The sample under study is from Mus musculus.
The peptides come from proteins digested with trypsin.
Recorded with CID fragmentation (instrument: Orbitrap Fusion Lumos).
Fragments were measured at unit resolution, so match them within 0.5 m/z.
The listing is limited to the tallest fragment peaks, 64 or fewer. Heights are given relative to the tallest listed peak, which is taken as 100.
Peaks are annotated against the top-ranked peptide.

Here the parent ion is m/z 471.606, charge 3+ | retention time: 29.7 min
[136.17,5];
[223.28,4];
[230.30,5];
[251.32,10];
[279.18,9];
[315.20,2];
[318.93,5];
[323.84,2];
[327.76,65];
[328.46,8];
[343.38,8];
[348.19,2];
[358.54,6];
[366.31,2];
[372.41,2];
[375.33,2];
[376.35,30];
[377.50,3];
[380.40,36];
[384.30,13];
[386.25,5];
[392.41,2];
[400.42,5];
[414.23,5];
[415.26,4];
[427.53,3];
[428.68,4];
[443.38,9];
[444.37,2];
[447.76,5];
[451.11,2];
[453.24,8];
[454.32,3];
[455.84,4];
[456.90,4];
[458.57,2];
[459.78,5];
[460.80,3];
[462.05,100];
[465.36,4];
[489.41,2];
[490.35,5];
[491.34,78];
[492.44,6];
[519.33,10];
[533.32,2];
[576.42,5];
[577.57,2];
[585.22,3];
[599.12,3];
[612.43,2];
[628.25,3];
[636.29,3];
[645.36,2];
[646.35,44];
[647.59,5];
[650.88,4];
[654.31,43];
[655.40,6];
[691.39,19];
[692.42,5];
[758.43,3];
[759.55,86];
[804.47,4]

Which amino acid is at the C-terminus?
K (lysine).

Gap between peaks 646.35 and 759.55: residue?
The interval measures 113.20 and matches leucine or isoleucine (L/I), residue mass 113.08.

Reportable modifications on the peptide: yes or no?
Yes, the peptide has a TMT 6/10/11-plex tag on the N-terminus and a TMT 6/10/11-plex tag on K8.

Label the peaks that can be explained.
462.05: b6(2+), 759.55: b5, 491.34: y2, 327.76: y3(2+), 646.35: b4, 654.31: y3, 380.40: b5(2+), 376.35: y1, 384.30: y4(2+), 492.44: y2 isotope, 655.40: y3 isotope, 136.17: immonium Y, 377.50: y1 isotope, 533.32: b3

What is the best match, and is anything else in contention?
[TMT6plex]-ESSLLYDK[TMT6plex] - very high

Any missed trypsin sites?
None present.

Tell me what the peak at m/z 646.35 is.
The peak at m/z 646.35 comes from b4, that is, the first 4 residues (ESSL), charge 1+.